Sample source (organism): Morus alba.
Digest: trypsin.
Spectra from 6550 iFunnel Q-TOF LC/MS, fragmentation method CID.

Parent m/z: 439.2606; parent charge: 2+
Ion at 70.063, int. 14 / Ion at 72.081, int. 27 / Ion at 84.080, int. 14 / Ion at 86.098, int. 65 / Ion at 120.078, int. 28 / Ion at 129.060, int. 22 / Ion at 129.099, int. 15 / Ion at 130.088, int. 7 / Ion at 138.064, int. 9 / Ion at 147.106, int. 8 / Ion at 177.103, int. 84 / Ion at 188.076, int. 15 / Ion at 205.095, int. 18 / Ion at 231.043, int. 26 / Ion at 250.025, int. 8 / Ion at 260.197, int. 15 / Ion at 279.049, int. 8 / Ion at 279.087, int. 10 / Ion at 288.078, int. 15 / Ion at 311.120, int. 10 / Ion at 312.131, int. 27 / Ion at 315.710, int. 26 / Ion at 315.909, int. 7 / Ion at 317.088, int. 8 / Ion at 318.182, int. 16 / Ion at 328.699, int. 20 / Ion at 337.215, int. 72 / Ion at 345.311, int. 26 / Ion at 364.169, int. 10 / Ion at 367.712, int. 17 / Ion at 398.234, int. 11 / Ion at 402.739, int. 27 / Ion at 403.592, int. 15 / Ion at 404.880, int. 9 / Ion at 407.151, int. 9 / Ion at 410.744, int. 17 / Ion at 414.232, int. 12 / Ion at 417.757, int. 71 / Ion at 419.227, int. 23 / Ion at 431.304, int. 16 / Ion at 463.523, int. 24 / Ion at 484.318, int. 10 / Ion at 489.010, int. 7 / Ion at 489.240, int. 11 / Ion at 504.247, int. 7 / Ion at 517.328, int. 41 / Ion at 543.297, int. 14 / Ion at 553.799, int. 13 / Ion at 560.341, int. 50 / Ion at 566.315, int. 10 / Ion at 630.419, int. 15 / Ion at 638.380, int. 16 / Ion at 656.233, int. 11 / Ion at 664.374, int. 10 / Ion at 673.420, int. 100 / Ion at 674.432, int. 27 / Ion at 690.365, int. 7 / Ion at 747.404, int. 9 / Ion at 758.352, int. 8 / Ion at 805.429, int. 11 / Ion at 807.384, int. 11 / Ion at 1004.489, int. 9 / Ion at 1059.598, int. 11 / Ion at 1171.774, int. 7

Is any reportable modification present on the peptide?
Yes. Mods: carbamylation on K5.

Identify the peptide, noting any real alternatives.
GFLEK[+43.0058]IK (confidence 0.90)

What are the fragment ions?
imm. K-NH3 84.080; imm. L/I 86.098; imm. F 120.078; y1-NH3 130.088; a2 177.103; b2 205.095; y2 260.197; b3 318.182; y5-NH3^2 328.699; y5^2 337.215; y6^2 410.744; internal LEK[+43.0058] 414.232; y3 431.304; y4 560.341; y5 673.420